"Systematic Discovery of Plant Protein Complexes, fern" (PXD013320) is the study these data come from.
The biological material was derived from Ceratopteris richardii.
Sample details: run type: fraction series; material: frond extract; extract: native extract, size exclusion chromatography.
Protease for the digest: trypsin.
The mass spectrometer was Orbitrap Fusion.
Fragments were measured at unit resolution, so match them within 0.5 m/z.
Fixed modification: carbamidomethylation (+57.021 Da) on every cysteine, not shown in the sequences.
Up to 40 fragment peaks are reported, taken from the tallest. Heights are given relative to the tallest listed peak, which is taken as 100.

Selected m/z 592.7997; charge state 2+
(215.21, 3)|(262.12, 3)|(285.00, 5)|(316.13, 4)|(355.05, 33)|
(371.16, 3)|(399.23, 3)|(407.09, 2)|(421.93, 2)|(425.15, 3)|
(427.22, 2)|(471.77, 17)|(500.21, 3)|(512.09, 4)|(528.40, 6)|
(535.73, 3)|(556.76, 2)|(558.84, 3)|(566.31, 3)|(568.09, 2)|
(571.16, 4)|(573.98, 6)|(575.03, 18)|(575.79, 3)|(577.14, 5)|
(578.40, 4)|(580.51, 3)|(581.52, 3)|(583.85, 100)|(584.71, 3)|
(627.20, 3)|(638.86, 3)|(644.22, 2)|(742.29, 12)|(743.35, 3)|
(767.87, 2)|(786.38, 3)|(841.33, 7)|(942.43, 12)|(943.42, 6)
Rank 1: EITVDDLHSR, 0.99
Modified residues: none | Calculated monoisotopic mass: 1183.5833 Da | Precursor mass error: +1.3 ppm | Explained intensity: 58% | Bonds covered: 6 of 9 | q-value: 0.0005 | Source protein: Phospho-2-dehydro-3-deoxyheptonate aldolase (KP509_04G015600, A0A8T2UY97) | Protein positions: 477-486 | Species: Ceratopteris richardii
What each peak is:
(215.21, 3) (a2)|(262.12, 3) (y2)|(285.00, 5) (?)|(316.13, 4) (a3)|(355.05, 33) (?)|
(371.16, 3) (?)|(399.23, 3) (y3)|(407.09, 2) (?)|(421.93, 2) (?)|(425.15, 3) (b4-H2O)|
(427.22, 2) (?)|(471.77, 17) (y8++)|(500.21, 3) (?)|(512.09, 4) (?)|(528.40, 6) (?)|
(535.73, 3) (?)|(556.76, 2) (?)|(558.84, 3) (?)|(566.31, 3) (?)|(568.09, 2) (?)|
(571.16, 4) (?)|(573.98, 6) (?)|(575.03, 18) (?)|(575.79, 3) (?)|(577.14, 5) (?)|
(578.40, 4) (?)|(580.51, 3) (?)|(581.52, 3) (?)|(583.85, 100) (p-H2O++)|(584.71, 3) (?)|
(627.20, 3) (y5)|(638.86, 3) (?)|(644.22, 2) (?)|(742.29, 12) (y6)|(743.35, 3) (y6 M+1)|
(767.87, 2) (?)|(786.38, 3) (b7)|(841.33, 7) (y7)|(942.43, 12) (y8)|(943.42, 6) (y8 M+1)